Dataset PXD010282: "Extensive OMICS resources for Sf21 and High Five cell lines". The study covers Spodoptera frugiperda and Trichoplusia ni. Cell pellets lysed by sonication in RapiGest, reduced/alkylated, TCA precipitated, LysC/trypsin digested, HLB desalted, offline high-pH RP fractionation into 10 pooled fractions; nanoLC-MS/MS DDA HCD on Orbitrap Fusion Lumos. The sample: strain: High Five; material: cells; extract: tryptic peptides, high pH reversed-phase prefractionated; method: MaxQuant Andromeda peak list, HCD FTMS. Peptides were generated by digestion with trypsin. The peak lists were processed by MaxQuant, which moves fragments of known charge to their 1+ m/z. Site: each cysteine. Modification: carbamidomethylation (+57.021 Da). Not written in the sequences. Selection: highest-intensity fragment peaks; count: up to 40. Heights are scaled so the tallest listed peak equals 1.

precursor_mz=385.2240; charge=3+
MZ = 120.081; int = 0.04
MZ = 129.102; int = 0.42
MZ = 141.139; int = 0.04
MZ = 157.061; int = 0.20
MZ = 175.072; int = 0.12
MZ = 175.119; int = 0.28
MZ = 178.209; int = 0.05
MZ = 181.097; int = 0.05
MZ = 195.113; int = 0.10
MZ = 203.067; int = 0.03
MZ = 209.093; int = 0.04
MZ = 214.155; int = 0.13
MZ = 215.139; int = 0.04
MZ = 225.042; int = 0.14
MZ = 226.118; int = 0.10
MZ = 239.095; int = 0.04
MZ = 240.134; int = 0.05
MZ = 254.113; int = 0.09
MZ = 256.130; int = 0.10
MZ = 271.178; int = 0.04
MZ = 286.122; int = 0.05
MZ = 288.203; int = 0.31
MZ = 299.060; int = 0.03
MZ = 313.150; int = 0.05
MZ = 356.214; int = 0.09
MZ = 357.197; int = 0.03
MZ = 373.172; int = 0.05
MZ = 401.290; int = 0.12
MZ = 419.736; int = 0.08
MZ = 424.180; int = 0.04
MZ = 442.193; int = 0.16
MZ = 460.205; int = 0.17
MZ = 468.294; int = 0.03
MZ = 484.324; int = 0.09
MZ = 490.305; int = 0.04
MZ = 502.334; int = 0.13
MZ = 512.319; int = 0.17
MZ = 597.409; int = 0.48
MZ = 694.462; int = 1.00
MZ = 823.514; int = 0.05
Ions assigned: 175.119 -> y1, 288.203 -> y2, 401.290 -> y3, 484.324 -> y4, 597.409 -> y5, 694.462 -> y6, 356.214 -> y9^3, 203.067 -> b2, 460.205 -> b4, 271.178 -> y2-NH3, 313.150 -> b3-H2O, 442.193 -> b4-H2O, 175.072 -> a2, 373.172 -> int. DKE
First choice: SDKEPLT[Dehydrated]LLR (confidence 70%)
Neutral mass: 1152.650 Da